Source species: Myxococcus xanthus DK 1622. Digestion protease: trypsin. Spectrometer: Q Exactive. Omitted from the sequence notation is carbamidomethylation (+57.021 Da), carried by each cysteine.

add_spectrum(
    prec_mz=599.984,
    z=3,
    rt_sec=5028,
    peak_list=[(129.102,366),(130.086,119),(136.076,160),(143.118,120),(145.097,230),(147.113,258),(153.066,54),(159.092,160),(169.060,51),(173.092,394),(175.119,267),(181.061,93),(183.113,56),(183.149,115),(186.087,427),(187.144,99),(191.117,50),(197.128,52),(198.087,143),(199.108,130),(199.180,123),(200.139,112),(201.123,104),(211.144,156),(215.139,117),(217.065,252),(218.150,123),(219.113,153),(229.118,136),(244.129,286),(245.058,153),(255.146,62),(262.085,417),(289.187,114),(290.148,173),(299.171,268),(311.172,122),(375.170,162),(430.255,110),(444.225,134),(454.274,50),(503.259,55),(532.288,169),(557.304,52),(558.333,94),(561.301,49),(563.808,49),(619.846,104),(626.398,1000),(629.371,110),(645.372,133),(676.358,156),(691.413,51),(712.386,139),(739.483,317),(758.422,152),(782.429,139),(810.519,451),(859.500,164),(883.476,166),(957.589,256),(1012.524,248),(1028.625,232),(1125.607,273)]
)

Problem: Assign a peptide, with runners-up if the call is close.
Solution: M[+15.9949]NIGQILETHLGWAAK [almost certain]

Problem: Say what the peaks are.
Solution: 129.102 y1-H2O | 130.086 y1-NH3 | 145.097 y3++ | 147.113 y1 | 159.092 imm W | 198.087 b2-CH4SO | 200.139 y2-H2O | 201.123 y2-NH3 | 218.150 y2 | 245.058 b2-NH3 | 262.085 b2 | 289.187 y3 | 299.171 internal IGQ | 311.172 b3-CH4SO | 375.170 b3 | 532.288 y5 | 619.846 y11++ | 645.372 y6 | 712.386 y13++ | 782.429 y7 | 883.476 y8 | 1012.524 y9 | 1125.607 y10
Probably co-isolated: TAAFALPILQR, charge 2, m/z 600.86; its peaks: 173.092 b2 | 175.119 y1 | 244.129 b3 | 626.398 y5 | 739.483 y6 | 810.519 y7 | 957.589 y8 | 1028.625 y9